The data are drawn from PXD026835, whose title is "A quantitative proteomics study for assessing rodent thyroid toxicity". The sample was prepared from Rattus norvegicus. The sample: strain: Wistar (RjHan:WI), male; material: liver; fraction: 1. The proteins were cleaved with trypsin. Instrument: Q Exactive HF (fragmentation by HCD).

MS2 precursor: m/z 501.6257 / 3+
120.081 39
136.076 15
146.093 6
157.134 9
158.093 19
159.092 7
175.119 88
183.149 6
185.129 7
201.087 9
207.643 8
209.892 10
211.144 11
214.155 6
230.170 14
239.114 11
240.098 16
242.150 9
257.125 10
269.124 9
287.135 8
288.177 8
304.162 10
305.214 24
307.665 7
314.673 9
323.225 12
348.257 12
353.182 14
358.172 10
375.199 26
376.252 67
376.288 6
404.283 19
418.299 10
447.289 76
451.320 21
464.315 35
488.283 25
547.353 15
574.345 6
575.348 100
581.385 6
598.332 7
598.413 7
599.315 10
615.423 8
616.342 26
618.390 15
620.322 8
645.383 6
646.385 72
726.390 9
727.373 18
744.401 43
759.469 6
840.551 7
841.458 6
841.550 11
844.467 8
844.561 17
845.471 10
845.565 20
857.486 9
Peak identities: y1 at 175.119, y2 at 304.162, y3 at 375.199, y4 at 488.283, y5 at 616.342, y6 at 744.401, y7 at 857.486, b1 at 376.252, b2 at 447.289, b3 at 575.348, b4 at 646.385, b5 at 759.469, y1-NH3 at 158.093, y2-NH3 at 287.135, y3-NH3 at 358.172, y5-H2O at 598.332, y5-NH3 at 599.315, y6-H2O at 726.390, y6-NH3 at 727.373, a1 at 348.257, a3 at 547.353, a4 at 618.390, internal AI-CO at 157.134, internal AI at 185.129, internal AE at 201.087, internal IQ-CO at 214.155, internal IQ at 242.150, internal QQ at 257.125, cleaved tag at 305.214
Plausible peptides:
1) [TMTpro]-AAQAIQQLAER [near certain]
Mods: a TMTpro tag on the N-terminus; Theoretical neutral mass: 1501.8537 Da; Precursor mass error: +1.0 ppm; Matched intensity: 64%; Backbone bonds with an ion: 10 of 10; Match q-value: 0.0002; Protein match: Glycerate kinase (Glyctk, Q0VGK3); Organism: Rattus norvegicus; Neutral mass: 1501.855 Da